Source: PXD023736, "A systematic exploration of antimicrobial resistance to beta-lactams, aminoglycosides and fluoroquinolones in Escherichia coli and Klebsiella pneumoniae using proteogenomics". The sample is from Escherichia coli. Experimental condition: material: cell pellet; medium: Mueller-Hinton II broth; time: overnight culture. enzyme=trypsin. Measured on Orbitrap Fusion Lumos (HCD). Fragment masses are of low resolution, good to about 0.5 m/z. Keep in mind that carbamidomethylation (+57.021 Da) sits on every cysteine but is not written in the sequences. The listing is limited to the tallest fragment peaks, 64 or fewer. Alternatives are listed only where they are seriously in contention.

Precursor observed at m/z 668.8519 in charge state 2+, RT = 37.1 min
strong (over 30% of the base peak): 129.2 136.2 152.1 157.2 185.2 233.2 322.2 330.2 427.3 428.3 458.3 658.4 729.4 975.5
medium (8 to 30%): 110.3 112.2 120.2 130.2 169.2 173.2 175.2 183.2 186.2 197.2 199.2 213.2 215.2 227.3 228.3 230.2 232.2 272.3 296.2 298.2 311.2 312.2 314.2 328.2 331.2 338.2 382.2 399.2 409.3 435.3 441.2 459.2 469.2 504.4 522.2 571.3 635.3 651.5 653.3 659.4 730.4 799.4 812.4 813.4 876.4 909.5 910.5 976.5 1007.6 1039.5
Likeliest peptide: ALIYM(ox)ASLPEGR
Estimated confidence: 99%
Calculated monoisotopic mass: 1335.6857 Da
Precursor error: +2.7 ppm
Intensity explained: 31%
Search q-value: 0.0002
From protein: HTH-type transcriptional repressor NsrR (nsrR, P0AF65)
Residues: 13-24
Precursor neutral mass: 1335.689 Da
Residues the ladder does not order: A1-L2, P9-E10
Marked peaks:
- y1, 175.2
- y2, 232.2
- y4, 458.3
- y5, 571.3
- y6, 658.4
- y7, 729.4
- y8, 876.4
- y9, 1039.5
- b2, 185.2
- b3, 298.2
- y4-NH3, 441.2
- a2, 157.2
- immonium Y, 136.2
- y4 M+1, 459.2
- y6 M+1, 659.4
- y7 M+1, 730.4